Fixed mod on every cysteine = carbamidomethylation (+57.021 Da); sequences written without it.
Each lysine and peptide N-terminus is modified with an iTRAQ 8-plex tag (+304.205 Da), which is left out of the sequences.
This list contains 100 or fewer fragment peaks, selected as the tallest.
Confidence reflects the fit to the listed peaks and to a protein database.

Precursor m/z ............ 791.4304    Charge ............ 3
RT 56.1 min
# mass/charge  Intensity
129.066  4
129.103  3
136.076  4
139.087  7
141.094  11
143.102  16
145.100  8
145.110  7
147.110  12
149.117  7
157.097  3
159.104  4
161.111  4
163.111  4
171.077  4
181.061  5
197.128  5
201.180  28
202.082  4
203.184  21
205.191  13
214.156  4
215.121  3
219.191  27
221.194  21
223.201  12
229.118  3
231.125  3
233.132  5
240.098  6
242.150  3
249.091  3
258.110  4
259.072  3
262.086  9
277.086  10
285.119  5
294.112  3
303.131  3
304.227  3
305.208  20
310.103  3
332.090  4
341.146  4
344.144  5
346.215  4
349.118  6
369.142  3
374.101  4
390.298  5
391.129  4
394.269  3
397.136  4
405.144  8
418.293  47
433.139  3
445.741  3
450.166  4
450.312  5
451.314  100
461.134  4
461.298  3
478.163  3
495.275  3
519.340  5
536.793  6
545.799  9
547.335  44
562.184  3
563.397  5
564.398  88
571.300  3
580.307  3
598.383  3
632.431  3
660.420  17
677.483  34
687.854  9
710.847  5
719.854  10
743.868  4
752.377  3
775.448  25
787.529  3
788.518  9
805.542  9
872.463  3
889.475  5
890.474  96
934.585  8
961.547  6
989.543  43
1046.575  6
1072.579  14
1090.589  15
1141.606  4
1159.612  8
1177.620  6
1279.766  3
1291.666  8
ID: LELDDVTSNM[Oxidation]EQIIK
Conf.: 0.99
Also possible: -
Modified residues: oxidation on M10 | Precursor error: -3.0 ppm | Order taken from the database: none
Annotated peaks: 202.082 internal SN; 214.156 internal QI-CO; 229.118 internal LD; 240.098 internal EQ-H2O; 242.150 internal QI; 249.091 internal M[Oxidation]E-CO; 258.110 internal EQ; 259.072 internal M[Oxidation]E-H2O; 262.086 internal NM[Oxidation]; 277.086 internal M[Oxidation]E; 285.119 internal TSN-H2O; 303.131 internal TSN; 344.144 internal LDD; 349.118 internal SNM[Oxidation]; 390.298 a(1); 391.129 internal NM[Oxidation]E; 405.144 internal M[Oxidation]EQ; 418.293 b(1); 450.166 internal TSNM[Oxidation]; 451.314 y(1); 519.340 a(2); 547.335 b(2); 564.398 y(2); 632.431 a(3); 660.420 b(3); 677.483 y(3); 775.448 b(4); 787.529 y(4)-H2O; 788.518 y(4)-NH3; 805.542 y(4); 872.463 b(5)-H2O; 890.474 b(5); 934.585 y(5); 961.547 a(6); 989.543 b(6); 1072.579 b(7)-H2O; 1090.589 b(7); 1159.612 b(8)-H2O; 1177.620 b(8); 1291.666 b(9)

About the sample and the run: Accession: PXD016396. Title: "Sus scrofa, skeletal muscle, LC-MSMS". The sample comes from Sus scrofa domesticus. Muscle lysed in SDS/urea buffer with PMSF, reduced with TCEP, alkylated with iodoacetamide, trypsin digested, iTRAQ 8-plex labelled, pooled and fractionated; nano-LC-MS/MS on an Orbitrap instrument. Experimental condition: run type: fraction series; strain: Duroc x Landrace x Large White crossbred; material: longissimus dorsi skeletal muscle; multiplexed diets: control (1.31% lysine), lysine deficiency (0.83% lysine), lysine rescue, pooled reference; fraction: 12. enzyme=trypsin. Mass spectrometer: Orbitrap Fusion. Fragmentation method: HCD.